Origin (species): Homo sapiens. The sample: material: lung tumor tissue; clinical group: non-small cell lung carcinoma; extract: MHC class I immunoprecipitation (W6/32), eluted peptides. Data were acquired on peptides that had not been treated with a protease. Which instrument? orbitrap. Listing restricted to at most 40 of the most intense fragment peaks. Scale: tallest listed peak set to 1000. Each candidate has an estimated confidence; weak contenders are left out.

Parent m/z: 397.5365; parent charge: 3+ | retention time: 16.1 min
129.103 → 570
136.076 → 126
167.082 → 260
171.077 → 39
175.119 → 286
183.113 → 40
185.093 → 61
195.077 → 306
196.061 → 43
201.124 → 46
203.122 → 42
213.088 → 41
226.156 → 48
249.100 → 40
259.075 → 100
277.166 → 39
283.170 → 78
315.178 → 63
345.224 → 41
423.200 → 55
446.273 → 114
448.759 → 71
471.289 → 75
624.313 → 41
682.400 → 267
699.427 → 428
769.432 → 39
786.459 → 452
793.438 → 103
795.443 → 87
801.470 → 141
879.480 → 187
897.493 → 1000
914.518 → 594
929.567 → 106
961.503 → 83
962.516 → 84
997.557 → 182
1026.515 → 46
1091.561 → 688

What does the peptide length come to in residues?
Length: 10 residues.

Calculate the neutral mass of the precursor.
In daltons, 1189.588, from (m/z − 1.00728) × 3.

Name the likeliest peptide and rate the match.
EM[Oxidation]QSPRTAVR
Posterior probability: 99%

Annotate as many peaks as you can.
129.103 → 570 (?)
136.076 → 126 (?)
167.082 → 260 (int SP-H2O)
171.077 → 39 (?)
175.119 → 286 (y1)
183.113 → 40 (?)
185.093 → 61 (int SP)
195.077 → 306 (?)
196.061 → 43 (?)
201.124 → 46 (?)
203.122 → 42 (?)
213.088 → 41 (b2-CH4SO)
226.156 → 48 (?)
249.100 → 40 (?)
259.075 → 100 (b2-H2O)
277.166 → 39 (?)
283.170 → 78 (?)
315.178 → 63 (?)
345.224 → 41 (y3)
423.200 → 55 (?)
446.273 → 114 (y4)
448.759 → 71 (y8-H2O²⁺)
471.289 → 75 (?)
624.313 → 41 (?)
682.400 → 267 (y6-NH3)
699.427 → 428 (y6)
769.432 → 39 (y7-NH3)
786.459 → 452 (y7)
793.438 → 103 (?)
795.443 → 87 (?)
801.470 → 141 (?)
879.480 → 187 (?)
897.493 → 1000 (y8-NH3)
914.518 → 594 (y8)
929.567 → 106 (?)
961.503 → 83 (?)
962.516 → 84 (?)
997.557 → 182 (y9-CH4SO)
1026.515 → 46 (?)
1091.561 → 688 (?)

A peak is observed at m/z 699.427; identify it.
m/z 699.427, ion y6, the last 6 residues (PRTAVR), charge 1+.

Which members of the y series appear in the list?
y1, y3, y4, y6, y7 and y8.

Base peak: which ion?
You are looking at y8-NH3 at m/z 897.493, which corresponds to the last 8 residues (QSPRTAVR), charge 1+ after loss of ammonia.